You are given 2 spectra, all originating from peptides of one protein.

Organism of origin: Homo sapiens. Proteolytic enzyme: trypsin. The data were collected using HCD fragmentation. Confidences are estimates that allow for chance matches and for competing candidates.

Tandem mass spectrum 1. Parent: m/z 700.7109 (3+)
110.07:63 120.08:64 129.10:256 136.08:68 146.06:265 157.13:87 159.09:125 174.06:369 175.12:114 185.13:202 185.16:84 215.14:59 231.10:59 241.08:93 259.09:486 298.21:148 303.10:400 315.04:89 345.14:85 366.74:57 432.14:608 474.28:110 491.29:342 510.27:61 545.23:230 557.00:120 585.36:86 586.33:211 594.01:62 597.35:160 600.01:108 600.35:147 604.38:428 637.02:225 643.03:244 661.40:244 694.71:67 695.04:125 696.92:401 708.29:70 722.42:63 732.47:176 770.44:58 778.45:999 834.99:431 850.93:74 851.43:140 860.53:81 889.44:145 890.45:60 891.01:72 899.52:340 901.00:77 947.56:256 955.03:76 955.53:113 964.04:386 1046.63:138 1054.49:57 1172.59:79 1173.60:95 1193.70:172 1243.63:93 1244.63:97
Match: [Acetyl]-MEEIYAKFVSQKISKTR (99%)
Peak identities:
y1: 175.12
y4: 491.29
y5: 604.38
y6: 732.47
y6^2: 366.74
y7: 860.53
y8: 947.56
y8^2: 474.28
y9: 1046.63
y10: 1193.70
y10^2: 597.35
y11^2: 661.40
y12^2: 696.92
y13^2: 778.45
y14^2: 834.99
y14^3: 557.00
y15^2: 899.52
y15^3: 600.01
y16^2: 964.04
y16^3: 643.03
b1: 174.06
b2: 303.10
b3: 432.14
b4: 545.23
b5: 708.29
b8: 1054.49
y15-NH3^2: 891.01
y16-H2O^2: 955.03
y16-NH3^2: 955.53
a1: 146.06
precursor-H2O^3: 694.71
precursor-NH3^3: 695.04
internal EE-CO: 231.10
internal EE-H2O: 241.08
internal EE: 259.09
internal YAKF: 510.27
immonium F: 120.08
immonium Y: 136.08
y15^3 isotope: 600.35

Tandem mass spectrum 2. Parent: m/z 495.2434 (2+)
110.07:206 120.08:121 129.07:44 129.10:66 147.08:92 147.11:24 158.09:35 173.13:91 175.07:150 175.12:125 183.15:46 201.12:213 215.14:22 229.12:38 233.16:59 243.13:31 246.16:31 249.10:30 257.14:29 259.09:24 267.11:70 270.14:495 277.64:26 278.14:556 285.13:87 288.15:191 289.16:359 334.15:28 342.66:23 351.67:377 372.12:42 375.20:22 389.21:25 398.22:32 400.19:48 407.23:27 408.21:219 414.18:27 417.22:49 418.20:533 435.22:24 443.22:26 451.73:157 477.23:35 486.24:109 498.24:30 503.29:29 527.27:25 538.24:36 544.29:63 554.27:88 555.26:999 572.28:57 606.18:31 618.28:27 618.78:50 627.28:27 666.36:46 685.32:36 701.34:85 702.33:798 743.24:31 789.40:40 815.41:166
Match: SSLFHQ[Deamidated]GGR (99%)
Peak identities:
y1: 175.12
y3: 289.16
y4: 418.20
y5: 555.26
y5^2: 278.14
y6: 702.33
y6^2: 351.67
y7: 815.41
y7^2: 408.21
y8^2: 451.73
b2: 175.07
b3: 288.15
b4: 435.22
b5: 572.28
y1-NH3: 158.09
y4-H2O: 400.19
y5-NH3: 538.24
b3-H2O: 270.14
b5-H2O: 554.27
b5-H2O^2: 277.64
a2: 147.08
a4: 407.23
a5: 544.29
precursor-H2O^2: 486.24
internal SL-CO: 173.13
internal SL: 201.12
internal FH-CO: 257.14
internal HQ[Deamidated]: 267.11
internal FH: 285.13
internal LFH: 398.22
internal FHQ[Deamidated]: 414.18
immonium H: 110.07
immonium F: 120.08

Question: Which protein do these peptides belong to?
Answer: Nucleoporin Nup43 (NUP43, Q8NFH3).

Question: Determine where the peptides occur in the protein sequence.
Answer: MEEIYAKFVSQKISKTR (1-17), SSLFHQGGR (299-307).

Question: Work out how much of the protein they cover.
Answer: They account for 26 of the protein's 380 residues (7%).